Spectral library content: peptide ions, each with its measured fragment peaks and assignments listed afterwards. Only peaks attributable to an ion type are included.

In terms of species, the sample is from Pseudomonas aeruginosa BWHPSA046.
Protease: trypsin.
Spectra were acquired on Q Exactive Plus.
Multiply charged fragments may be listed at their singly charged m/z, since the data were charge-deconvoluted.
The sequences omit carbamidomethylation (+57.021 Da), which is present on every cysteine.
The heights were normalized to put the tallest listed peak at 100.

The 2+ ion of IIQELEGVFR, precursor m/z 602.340
84.0449	7	imm(E-H2O)
86.0969	86	imm(L/I)
101.0713	17	imm(Q)
102.0550	2	imm(E)
120.0807	4	imm(F)
158.0925	1	y1-NH3
175.1188	10	y1
199.1802	69	a2
215.1387	2	int(EL-CO)
225.1231	2	int(EL-H2O)
227.1750	19	b2
230.1136	3	int(QE-CO)
240.0973	3	int(QE-H2O)
242.1494	7	int(IQ)
243.1328	4	int(EL)
258.1082	10	int(QE)
300.1545	1	int(LEG)
305.1600	2	y2-NH3
322.1863	9	y2
353.1806	1	int(IQE-H2O)
355.2330	8	b3
371.1920	6	int(IQE)
421.2538	2	y3
478.2764	34	y4
484.2748	6	b4
589.3066	3	y5-H2O
590.2944	1	y5-NH3
607.3187	32	y5
720.4031	37	y6
831.4390	5	y7-H2O
849.4449	54	y7
959.4927	60	y8-H2O
960.4777	24	y8-NH3
977.5029	100	y8
1090.5929	11	y9
Assignment confidence: 99%

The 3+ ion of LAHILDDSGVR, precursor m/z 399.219
86.0970	100	imm(L/I)
88.0403	12	imm(D)
110.0713	22	imm(H)
112.0874	5	imm(R-NH3)
158.0930	12	y1-NH3
175.1188	39	y1
274.1877	9	y2
322.1877	10	b3
331.2088	9	y3
418.2422	10	y4
435.2737	5	b4
533.2728	8	y5
Assignment confidence: 99%